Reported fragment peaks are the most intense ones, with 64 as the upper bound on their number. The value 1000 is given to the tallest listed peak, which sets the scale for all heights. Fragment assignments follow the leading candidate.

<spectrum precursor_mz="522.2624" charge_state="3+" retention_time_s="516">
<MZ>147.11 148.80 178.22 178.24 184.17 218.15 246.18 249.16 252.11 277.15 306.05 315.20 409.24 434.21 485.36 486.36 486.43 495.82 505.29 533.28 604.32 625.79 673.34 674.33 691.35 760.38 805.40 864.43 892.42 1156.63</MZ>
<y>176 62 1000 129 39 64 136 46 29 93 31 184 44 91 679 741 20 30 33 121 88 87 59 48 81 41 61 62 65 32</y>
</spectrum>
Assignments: y1+ at 147.11 | y2+ at 218.15 | y3+ at 315.20 | y7+ at 760.38 | b3+ at 434.21 | b4+ at 533.28 | b5+ at 604.32 | b6+ at 691.35 | b7+ at 805.40 | b8+ at 892.42 | b11++ at 625.79 | a4+ at 505.29 | a8+ at 864.43
Possible sequences:
1. [Carbamidomethyl]-RGYVASNSKDDPAK (70%)
2. anything else (30%)

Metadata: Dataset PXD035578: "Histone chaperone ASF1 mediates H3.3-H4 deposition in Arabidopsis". The biological material was derived from Arabidopsis thaliana. Sample conditions: strain: Col-0; method: IP-MS, 140 min gradient, Orbitrap. Enzyme used for proteolysis: trypsin. Dissociation method: HCD.